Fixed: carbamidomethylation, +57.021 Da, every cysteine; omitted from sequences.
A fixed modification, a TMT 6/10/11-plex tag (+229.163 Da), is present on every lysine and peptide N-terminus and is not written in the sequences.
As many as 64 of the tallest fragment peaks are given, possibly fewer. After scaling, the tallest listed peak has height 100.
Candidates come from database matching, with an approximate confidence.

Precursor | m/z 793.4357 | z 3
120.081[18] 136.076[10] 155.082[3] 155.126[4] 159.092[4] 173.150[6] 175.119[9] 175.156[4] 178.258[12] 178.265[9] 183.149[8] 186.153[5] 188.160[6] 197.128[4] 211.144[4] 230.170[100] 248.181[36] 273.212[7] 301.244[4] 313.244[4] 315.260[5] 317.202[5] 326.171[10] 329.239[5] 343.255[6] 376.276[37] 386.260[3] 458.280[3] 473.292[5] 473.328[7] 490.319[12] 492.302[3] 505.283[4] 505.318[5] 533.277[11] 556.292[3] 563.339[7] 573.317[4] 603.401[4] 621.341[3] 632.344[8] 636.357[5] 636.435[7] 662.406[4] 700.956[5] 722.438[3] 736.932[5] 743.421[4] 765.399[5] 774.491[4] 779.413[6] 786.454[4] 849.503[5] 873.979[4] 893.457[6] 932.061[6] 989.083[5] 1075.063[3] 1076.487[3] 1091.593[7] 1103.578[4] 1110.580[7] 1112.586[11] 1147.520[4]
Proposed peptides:
- SSEVFTTFKQEMEK [very high]
Calculated monoisotopic mass: 2377.2808 Da
Precursor error: +1.9 ppm
Matched intensity: 41%
Bond coverage: 9 of 13
Protein match: Alpha-taxilin (Txlna, G3H949)
Residues: 404-417
Neutral mass: 2377.285 Da
Stretches of unproven order: S2-E3, T6-K9
Explained peaks:
376.276	y1
505.318	y2
636.357	y3
765.399	y4
893.457	y5
873.979	y10(2+)
317.202	b1
533.277	b3
632.344	b4
779.413	b5
743.421	b9(2+)
505.283	a3
120.081	imm. F
230.170	tag ion

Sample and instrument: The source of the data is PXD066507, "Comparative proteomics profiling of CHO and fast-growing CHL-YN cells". The sample is from Cricetulus griseus. RIPA lysis, DTT/iodoacetamide, SP3 cleanup, on-bead trypsin digestion, TMT10plex labelling, pooling, basic reversed-phase fractionation into 24 fractions; nanoLC C18 90 min gradient, Orbitrap Fusion Lumos, data-dependent top-15 HCD MS2. Recorded for this sample: tmt channels: CHO-K1-IgG cells, CHL-YN-IgG cells, lung tissue (triplicates); fraction: 12. The digesting enzyme was trypsin. Acquired on Orbitrap Fusion Lumos with HCD.